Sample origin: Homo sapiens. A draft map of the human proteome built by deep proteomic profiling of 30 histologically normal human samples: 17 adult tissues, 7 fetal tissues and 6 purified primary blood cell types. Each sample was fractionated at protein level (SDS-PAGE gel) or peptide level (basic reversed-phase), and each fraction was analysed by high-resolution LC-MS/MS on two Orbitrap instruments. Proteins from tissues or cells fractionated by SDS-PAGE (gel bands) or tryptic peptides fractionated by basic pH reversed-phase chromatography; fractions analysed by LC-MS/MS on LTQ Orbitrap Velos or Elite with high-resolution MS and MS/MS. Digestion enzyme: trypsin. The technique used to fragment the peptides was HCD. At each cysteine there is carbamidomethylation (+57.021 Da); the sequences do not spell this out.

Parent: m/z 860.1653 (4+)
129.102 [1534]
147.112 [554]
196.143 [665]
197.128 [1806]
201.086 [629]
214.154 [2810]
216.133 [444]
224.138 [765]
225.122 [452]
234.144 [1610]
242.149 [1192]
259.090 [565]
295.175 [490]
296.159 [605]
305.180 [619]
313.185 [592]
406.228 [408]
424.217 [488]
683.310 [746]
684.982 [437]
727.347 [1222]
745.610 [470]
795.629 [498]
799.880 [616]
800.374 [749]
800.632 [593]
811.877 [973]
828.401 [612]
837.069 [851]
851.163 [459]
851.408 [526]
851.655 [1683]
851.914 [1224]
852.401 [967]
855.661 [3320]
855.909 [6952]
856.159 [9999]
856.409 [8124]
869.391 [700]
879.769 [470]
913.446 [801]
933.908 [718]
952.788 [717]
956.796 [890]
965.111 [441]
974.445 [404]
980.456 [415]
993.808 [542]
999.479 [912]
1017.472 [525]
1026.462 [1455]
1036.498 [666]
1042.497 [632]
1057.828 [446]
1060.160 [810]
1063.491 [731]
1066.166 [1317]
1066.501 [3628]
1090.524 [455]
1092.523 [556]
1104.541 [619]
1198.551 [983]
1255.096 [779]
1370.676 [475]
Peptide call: QLAEEETKITDKGKEDKENRDQSAQCTASK (0.99)
Modified residues: only the fixed ones
Elemental formula: C138H233N43O57S
Matched intensity: 77%
Neutral mass: 3436.632 Da
Stretches of unproven order: Q1-L2, T10-D11, G13-K14, K17-E18, N19-C26
Fragment annotation:
129.10: y1-18
147.11: y1
201.09: int AE
214.15: a2
216.13: y2-18
224.14: b2-18
225.12: b2-17
234.14: y2
242.15: b2
259.09: int EE
295.18: b3-18
296.16: b3-17
305.18: y3
313.19: b3
406.23: y4
424.22: b4-18
683.31: y12^2
727.35: y19^3
799.88: y28^4
811.88: y14^2
837.07: y22^3
855.66: precursor-18^4
855.91: precursor-17^4
856.16: precursor-17^4 iso1
856.41: precursor-17^4 iso2
869.39: y15^2
879.77: y23^3
913.45: y24^3
933.91: y16^2
999.48: y26^3
1017.47: y18-18^2
1026.46: y18^2
1042.50: y27^3
1066.17: y28^3
1066.50: y28^3 iso1
1090.52: y19^2
1198.55: y21^2
1255.10: y22^2